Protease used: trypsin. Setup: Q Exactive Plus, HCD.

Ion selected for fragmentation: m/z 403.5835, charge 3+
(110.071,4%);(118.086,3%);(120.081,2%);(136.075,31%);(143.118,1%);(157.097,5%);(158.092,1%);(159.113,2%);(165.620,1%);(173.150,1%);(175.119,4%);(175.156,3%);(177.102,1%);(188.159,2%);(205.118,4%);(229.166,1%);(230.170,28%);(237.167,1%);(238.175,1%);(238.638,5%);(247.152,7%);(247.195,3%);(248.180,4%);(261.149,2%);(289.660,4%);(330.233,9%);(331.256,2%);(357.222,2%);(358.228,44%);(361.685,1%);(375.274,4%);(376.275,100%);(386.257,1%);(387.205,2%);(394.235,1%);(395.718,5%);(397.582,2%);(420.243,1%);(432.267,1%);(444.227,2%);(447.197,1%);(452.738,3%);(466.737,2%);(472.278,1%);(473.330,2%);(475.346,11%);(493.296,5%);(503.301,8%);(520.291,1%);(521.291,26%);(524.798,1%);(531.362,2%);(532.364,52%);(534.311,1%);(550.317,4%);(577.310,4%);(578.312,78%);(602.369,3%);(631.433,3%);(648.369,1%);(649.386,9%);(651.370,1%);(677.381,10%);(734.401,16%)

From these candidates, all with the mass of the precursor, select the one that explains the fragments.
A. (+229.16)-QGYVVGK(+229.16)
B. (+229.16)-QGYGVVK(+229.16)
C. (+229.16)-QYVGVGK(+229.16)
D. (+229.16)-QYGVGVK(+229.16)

D - (+229.16)-QYGVGVK(+229.16).

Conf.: confident, 99%
Matched peaks: 136.075 Imm-Y, 157.097 int. GV, 230.170 whole tag, 238.175 y2^2, 330.233 a1, 358.228 b1, 376.275 y1, 397.582 precursor-H2O^3, 475.346 y2, 493.296 a2, 521.291 b2, 532.364 y3, 550.317 a3, 578.312 b3, 631.433 y4, 649.386 a4, 677.381 b4, 734.401 b5